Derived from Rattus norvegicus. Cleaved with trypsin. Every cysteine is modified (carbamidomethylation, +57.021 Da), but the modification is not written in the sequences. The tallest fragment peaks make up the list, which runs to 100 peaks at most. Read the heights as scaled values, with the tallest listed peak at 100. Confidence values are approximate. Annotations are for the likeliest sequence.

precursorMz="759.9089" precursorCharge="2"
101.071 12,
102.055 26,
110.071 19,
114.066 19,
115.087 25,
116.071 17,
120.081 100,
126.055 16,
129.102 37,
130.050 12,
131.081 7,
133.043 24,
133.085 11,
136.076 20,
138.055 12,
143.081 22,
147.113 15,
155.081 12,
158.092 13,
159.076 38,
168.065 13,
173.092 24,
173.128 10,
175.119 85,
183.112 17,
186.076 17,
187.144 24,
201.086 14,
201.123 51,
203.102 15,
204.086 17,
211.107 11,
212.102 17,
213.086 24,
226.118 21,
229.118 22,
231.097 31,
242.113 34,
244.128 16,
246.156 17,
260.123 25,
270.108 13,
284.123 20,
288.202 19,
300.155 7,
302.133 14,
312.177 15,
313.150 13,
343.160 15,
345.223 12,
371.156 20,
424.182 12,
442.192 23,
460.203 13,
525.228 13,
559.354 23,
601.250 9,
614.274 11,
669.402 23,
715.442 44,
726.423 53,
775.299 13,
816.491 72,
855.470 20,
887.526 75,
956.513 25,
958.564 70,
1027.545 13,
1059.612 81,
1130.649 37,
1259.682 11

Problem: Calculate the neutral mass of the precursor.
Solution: 1517.803 Da, obtained as 2 × (m/z − 1.00728).

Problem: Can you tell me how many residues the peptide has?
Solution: Peptide length = 16 residues.

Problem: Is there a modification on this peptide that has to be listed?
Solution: No, none to report.

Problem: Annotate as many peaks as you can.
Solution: y(1) = 175.12, y(2) = 288.20, y(5) = 559.35, y(7) = 715.44, y(8) = 816.49, y(9) = 887.53, y(10) = 958.56, y(11) = 1059.61, y(12) = 1130.65, y(13) = 1259.68, b(2) = 159.08, b(3) = 260.12, b(5) = 460.20, y(1)-NH3 = 158.09, b(3)-H2O = 242.11, b(4)-H2O = 371.16, b(5)-H2O = 442.19, b(7)-H2O = 614.27, a(2) = 131.08, internal AA-CO = 115.09, internal AA = 143.08, internal AT-H2O = 155.08, internal AT = 173.09, internal TV-CO = 173.13, internal TV-H2O = 183.11, internal EA = 201.09, internal TV = 201.12, internal TE-CO = 203.10, internal TE-H2O = 213.09, internal ATA-H2O = 226.12, internal TE = 231.10, internal ATA = 244.13, internal TEA-H2O = 284.12, internal TEA = 302.13, immonium E = 102.06

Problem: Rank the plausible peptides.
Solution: TGTEATAATGVATVIR
Confidence in the match: 99%

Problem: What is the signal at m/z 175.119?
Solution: m/z 175.119 corresponds to y(1), i.e. the last residue (R), charge 1+.